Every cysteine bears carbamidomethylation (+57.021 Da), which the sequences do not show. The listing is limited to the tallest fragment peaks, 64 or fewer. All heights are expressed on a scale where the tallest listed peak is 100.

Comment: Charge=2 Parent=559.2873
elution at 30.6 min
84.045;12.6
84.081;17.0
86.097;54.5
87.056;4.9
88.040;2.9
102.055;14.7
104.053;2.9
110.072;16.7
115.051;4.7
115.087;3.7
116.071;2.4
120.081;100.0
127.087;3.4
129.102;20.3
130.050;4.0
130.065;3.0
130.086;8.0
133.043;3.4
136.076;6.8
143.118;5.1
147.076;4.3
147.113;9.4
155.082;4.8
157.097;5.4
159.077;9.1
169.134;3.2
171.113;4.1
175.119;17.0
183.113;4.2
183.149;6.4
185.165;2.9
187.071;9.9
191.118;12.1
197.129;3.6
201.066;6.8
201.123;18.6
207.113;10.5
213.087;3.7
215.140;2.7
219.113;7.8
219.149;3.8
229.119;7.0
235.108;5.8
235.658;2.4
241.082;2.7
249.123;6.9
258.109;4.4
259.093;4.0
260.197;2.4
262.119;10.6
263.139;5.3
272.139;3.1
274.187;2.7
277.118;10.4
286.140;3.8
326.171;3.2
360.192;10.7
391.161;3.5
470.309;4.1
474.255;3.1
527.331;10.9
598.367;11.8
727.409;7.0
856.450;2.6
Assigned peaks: 84.045 E-H2O immonium, 87.056 a1, 102.055 E immonium, 115.051 b1, 120.081 F immonium, 175.119 y1, 258.109 internal-EAG, 262.119 b2, 274.187 y2, 391.161 b3, 470.309 y4, 527.331 y5, 598.367 y6, 727.409 y7, 856.450 y8
Candidate: (carb)-AFEEAGPVVR (0.90)
Modified residues: carbamylation on the N-terminus
Explained intensity: 37%
Cleavages seen: 8 of 9
Stretches of unproven order: P7-V8

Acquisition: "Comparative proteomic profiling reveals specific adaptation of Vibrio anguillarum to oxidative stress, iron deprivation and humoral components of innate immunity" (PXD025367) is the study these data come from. Experimental condition: organism: Vibrio anguillarum. The sample was digested using trypsin. Spectra were recorded on Q Exactive using HCD fragmentation.